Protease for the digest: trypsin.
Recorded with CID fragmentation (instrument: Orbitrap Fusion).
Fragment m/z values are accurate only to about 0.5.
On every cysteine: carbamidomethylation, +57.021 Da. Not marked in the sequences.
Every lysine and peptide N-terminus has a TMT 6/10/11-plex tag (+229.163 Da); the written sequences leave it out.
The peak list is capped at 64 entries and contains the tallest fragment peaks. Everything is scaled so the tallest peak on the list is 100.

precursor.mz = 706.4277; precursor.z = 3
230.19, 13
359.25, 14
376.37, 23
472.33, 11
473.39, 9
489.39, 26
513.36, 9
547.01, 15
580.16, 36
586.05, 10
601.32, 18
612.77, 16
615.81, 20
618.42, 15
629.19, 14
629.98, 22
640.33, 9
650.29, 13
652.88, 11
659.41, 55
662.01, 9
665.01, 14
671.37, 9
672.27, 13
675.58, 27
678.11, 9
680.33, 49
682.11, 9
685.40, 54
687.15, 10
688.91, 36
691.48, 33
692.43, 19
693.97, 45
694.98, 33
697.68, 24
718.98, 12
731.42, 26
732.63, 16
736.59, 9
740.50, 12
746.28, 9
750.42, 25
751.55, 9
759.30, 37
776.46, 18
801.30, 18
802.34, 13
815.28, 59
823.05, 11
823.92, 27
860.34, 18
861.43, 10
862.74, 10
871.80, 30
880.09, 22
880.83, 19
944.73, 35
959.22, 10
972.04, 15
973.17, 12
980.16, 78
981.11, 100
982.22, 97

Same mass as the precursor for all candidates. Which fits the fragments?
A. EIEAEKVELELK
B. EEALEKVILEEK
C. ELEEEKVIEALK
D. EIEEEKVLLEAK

EIEAEKVELELK, candidate A. Matched b and y ions by option: 21 for A, 12 for B, 13 for C and 11 for D.

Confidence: 0.99
Marked peaks: 359.25 [b1+], 376.37 [y1+], 472.33 [b2+], 489.39 [y2+], 580.16 [b6++], 601.32 [b3+], 618.42 [y3+], 659.41 [y7++], 672.27 [b4+], 693.97 [b8++], 731.42 [y4+], 759.30 [y9++], 801.30 [b5+], 815.28 [b10++], 871.80 [b11++], 880.09 [y11++]